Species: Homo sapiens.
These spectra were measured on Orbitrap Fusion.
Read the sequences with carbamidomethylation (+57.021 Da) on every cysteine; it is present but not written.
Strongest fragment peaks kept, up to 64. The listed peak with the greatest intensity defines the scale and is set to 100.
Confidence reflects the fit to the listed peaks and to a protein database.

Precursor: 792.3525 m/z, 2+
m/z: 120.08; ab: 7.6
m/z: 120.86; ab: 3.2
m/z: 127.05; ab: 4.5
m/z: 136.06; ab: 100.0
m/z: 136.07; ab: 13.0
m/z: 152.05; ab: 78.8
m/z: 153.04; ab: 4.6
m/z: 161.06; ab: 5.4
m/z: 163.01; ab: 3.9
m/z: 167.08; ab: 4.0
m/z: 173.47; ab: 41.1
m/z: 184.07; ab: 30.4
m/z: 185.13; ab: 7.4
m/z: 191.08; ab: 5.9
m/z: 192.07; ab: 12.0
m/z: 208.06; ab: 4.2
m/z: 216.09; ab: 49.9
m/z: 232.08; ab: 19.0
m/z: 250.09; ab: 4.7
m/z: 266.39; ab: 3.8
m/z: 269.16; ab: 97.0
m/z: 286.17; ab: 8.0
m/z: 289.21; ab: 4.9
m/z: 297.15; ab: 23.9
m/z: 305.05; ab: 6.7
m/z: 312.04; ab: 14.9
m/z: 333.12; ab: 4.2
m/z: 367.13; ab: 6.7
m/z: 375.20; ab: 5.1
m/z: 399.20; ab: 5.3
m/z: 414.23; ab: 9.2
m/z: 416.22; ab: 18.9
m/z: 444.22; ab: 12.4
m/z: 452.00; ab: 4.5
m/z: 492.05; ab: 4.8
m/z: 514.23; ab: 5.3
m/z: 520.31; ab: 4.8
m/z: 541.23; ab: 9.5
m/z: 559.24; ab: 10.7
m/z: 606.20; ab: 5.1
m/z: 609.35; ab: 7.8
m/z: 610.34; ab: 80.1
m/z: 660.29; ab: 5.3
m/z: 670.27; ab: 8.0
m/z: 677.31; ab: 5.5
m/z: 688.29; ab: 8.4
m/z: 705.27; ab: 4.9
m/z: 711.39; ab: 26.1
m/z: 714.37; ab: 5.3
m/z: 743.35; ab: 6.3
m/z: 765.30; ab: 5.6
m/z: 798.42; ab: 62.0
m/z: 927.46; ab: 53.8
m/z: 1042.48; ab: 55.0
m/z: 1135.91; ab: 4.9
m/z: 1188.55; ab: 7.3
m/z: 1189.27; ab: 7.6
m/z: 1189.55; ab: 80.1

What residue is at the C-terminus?
Arginine (R).

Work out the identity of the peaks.
185.13,y1 +R(+10)
286.17,y2 +T
414.23,y3 +Q
610.34,y5 +PV
711.39,y6 +T
798.42,y7 +S
927.46,y8 +E
1042.48,y9 +D
1189.55,y10 +F
127.05,b2-H3PO4
184.07,b3-H3PO4
297.15,b4-H3PO4
444.22,b5-H3PO4
559.24,b6-H3PO4
688.29,b7-H3PO4
743.35,precursor-H3PO4 2+
120.08,Imm-F

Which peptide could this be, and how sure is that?
GS(ph)GIFDESTPVQTR(+10) 0.99